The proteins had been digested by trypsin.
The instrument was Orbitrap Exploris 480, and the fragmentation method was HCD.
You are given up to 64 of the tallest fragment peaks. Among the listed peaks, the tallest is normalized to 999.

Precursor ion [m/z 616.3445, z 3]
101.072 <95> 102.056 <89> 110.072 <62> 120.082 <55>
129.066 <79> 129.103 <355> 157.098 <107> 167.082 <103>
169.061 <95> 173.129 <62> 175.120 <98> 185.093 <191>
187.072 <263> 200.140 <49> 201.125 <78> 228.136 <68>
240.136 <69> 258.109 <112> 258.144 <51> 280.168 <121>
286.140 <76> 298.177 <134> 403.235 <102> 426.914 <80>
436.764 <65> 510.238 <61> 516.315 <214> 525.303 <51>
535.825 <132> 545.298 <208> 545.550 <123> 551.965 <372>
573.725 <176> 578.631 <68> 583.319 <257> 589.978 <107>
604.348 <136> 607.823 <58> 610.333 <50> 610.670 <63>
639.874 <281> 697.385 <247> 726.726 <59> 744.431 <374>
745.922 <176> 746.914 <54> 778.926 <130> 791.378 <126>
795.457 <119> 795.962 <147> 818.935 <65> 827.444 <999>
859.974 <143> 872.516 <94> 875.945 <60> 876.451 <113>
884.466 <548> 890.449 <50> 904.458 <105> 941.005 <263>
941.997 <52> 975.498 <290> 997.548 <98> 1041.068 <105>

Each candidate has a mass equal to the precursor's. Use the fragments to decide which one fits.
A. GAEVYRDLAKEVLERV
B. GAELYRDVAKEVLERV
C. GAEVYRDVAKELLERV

Final answer: A, GAEVYRDLAKEVLERV.

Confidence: 0.99
Assignments: y3 403.235, y4 516.315, y6 744.431, y7 872.516, y7^2+ 436.764, y12^2+ 745.922, y13^2+ 795.457, y14^2+ 859.974, b2 129.066, b3 258.109, b7 791.378, b8 904.458, b9 975.498, b11-H2O^2+ 607.823, a2 101.072, parent-H2O^3+ 610.333, parent-NH3^3+ 610.670, imm. E 102.056, y13^2+ iso1 795.962